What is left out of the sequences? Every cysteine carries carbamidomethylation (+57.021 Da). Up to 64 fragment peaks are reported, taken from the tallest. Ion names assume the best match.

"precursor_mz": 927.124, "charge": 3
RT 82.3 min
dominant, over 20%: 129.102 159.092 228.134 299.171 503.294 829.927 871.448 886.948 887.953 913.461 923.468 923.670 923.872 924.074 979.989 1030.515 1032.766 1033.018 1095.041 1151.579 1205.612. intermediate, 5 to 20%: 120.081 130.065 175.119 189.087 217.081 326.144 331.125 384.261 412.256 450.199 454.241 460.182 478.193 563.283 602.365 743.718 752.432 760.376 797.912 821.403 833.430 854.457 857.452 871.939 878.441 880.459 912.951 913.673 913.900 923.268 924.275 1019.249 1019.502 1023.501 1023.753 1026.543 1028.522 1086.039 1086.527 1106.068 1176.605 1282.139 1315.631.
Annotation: imm. F = 120.081, imm. W = 159.092, y1+ = 175.119, a2+ = 189.087, b2+ = 217.081, internal-AGV = 228.134, internal-AGVA = 299.171, internal-NPN = 326.144, b4+ = 331.125, a5+ = 450.199, internal-PNNK = 454.241, b5-H2O+ = 460.182, b5+ = 478.193, y6+ = 602.365, y15++ = 829.927, y8+ = 833.430, y16-NH3++ = 878.441, y16++ = 886.948, y17++ = 979.989, y18++ = 1030.515, y19-H2O++ = 1086.039, y19-NH3++ = 1086.527, y19++ = 1095.041, y20++ = 1151.579, y11+ = 1205.612, y23++ = 1282.139
ID: SEGGFIETWNPNNKPFQCAGVALSR
Match confidence: probable
Modifications: only the fixed ones
Calculated monoisotopic mass: 2778.3184 Da
Share of listed intensity explained: 45%
Backbone bonds with an ion: 12 of 24
Stretches of unproven order: S1-E2, P11-K14, P15-Q17, C18-A19, G20-S24

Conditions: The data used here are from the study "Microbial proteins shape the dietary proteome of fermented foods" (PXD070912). Sample conditions: material: tempeh; extract: SDS lysate, S-Trap tryptic peptides. Protease used: trypsin. Data were collected with HCD fragmentation on Orbitrap Exploris 480.